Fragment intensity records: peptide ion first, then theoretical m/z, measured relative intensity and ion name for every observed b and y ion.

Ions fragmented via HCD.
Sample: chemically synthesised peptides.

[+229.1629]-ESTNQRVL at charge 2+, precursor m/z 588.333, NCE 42
132.102 8 y1
231.170 19 y2
359.213 55 b1
387.271 9 y3
446.245 54 b2
473.251 100 b6^2
515.330 11 y4
522.785 16 b7^2
547.292 83 b3
629.373 10 y5
661.335 97 b4
730.421 10 y6
789.394 42 b5
817.453 85 y7

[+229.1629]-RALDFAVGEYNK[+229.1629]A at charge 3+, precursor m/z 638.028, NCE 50
193.639 8 b1^2
229.158 5 b2^2
285.700 3 b3^2
343.213 100 b4^2
386.271 8 b1
416.748 11 b5^2
447.313 11 y2
452.266 6 b6^2
457.308 4 b2
501.800 1 b7^2
530.311 2 b8^2
561.356 9 y3
570.393 4 b3
685.419 28 b4
724.419 3 y4
832.488 6 b5
903.525 3 b6
910.483 2 y6

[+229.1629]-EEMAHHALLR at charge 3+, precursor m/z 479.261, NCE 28
175.119 15 y1
288.203 4 y2
305.195 100 y5^2
359.213 6 b1
373.725 20 y6^2
401.287 18 y3
409.243 3 y7^2
414.200 17 b5^2
472.324 79 y4
474.763 8 y8^2
482.729 22 b6^2
488.255 15 b2
518.248 15 b7^2
539.285 2 y9^2
574.790 10 b8^2
609.383 61 y5
619.296 20 b3
631.332 5 b9^2
690.333 67 b4
746.442 5 y6
817.479 2 y7
827.392 49 b5

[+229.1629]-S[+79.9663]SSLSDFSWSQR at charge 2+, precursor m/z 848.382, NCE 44
175.119 100 y1
303.178 22 y2
390.210 28 y3
397.169 15 b1
571.233 4 b3
576.289 10 y4
663.321 13 y5
810.389 85 y6
886.376 9 b6
1012.448 14 y8
1212.564 5 y10
1299.596 5 y11

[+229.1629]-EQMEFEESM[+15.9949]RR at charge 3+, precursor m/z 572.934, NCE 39
166.114 11 y2^2
175.119 49 y1
283.147 13 y4^2
331.220 10 y2
347.669 14 y5^2
359.213 18 b1
485.724 12 y7^2
487.271 85 b2
565.287 2 y4
618.312 61 b3
679.795 3 y10^2
747.354 100 b4
771.842 5 b10^2
894.423 19 b5
1023.465 19 b6
1152.508 6 b7

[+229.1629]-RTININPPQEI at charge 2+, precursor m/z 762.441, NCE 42
132.102 12 y1
261.145 1 y2
386.271 15 b1
389.203 5 y3
414.269 15 b5^2
471.290 100 b6^2
486.256 29 y4
487.319 4 b2
519.817 36 b7^2
568.343 3 b8^2
583.309 52 y5
600.403 6 b3
632.372 4 b9^2
714.446 47 b4
827.530 14 b5
941.573 82 b6
1038.626 1 b7